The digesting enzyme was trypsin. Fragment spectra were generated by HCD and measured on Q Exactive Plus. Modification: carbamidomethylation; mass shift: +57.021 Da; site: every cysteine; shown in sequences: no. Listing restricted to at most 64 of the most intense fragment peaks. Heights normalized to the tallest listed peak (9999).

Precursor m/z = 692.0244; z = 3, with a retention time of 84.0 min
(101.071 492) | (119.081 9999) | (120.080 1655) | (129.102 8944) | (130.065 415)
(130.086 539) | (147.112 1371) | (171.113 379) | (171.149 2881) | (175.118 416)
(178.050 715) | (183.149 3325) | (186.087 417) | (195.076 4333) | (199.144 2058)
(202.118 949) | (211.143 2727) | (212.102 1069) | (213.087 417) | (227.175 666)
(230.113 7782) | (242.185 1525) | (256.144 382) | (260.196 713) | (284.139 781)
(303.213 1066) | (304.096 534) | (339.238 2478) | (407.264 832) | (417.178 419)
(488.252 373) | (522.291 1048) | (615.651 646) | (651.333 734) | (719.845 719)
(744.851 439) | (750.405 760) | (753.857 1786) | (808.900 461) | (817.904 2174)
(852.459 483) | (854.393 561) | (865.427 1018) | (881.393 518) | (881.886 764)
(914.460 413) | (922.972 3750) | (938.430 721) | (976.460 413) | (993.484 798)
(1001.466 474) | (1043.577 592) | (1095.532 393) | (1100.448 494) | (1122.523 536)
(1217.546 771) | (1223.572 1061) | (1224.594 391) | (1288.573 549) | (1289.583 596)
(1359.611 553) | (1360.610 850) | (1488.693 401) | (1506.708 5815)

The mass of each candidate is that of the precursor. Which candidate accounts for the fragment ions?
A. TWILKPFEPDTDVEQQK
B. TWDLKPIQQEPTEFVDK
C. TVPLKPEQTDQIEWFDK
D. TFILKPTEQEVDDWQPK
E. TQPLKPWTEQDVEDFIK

Option: E; peptide: TQPLKPWTEQDVEDFIK. Count the b and y ions that match: 2 for A, 1 for B, 1 for C, 1 for D and 15 for E.

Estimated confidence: 99%
Interpreted peaks: 129.102: y1-H2O, 230.113: b2, 1506.708: y12, 922.972: y15²⁺, 183.149: int(PL-CO), 211.143: int(PL), 339.238: int(PLK), 817.904: y13²⁺, 753.857: y12²⁺, 120.080: Imm-F, 242.185: y2-H2O, 147.112: y1, 212.102: b2-H2O, 1223.572: y10, 522.291: y4, 865.427: y7, 202.118: a2, 407.264: y3, 993.484: y8, 284.139: int(PW), 750.405: y6, 651.333: y5, 260.196: y2, 615.651: y15³⁺, 130.086: y1-NH3, 1122.523: y9, 101.071: Imm-Q, 808.900: y13-H2O²⁺, 744.851: y12-H2O²⁺, 417.178: int(WTE), 213.087: b2-NH3, 976.460: y8-NH3, 914.460: y15-NH3²⁺, 1488.693: y12-H2O, 256.144: int(PW-CO)